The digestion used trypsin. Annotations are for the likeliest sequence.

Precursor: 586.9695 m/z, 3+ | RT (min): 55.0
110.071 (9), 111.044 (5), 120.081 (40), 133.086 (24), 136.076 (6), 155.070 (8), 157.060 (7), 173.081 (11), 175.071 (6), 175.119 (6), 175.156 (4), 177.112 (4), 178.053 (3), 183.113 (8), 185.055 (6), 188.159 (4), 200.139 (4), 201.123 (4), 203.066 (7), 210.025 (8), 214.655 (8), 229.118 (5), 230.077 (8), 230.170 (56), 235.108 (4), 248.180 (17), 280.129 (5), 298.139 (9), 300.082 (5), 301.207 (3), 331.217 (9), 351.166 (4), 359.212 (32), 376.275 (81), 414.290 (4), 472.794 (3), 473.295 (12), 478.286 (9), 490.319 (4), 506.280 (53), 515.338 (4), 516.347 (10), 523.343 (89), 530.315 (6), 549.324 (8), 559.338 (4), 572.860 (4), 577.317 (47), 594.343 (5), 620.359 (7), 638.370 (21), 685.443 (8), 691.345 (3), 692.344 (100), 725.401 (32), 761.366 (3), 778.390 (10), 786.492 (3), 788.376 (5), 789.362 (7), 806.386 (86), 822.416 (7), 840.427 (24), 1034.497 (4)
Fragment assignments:
mz,ion
120.081,F immonium
175.071,internal DS-CO
185.055,internal DS-H2O
201.123,internal LD-CO
203.066,internal DS
229.118,internal LD
230.077,internal DN
230.170,whole tag
331.217,a1
359.212,b1
376.275,y1
478.286,a2
506.280,b2
523.343,y2
549.324,a3
577.317,b3
620.359,y3-H2O
638.370,y3
692.344,b4
725.401,y4
778.390,a5
788.376,b5-H2O
789.362,b5-NH3
806.386,b5
822.416,y5-H2O
840.427,y5
1034.497,b7
Best match: [TMT6plex]-EFADNLDSDFK[TMT6plex]
P(correct): 0.99
PTMs: a TMT 6/10/11-plex tag on the N-terminus and a TMT 6/10/11-plex tag on K11; Elemental formula: C73[13C]8H121N15[15N]2O26; Calculated mass: 1757.8878 Da; Measured neutral mass: 1757.887 Da; Order taken from the database: none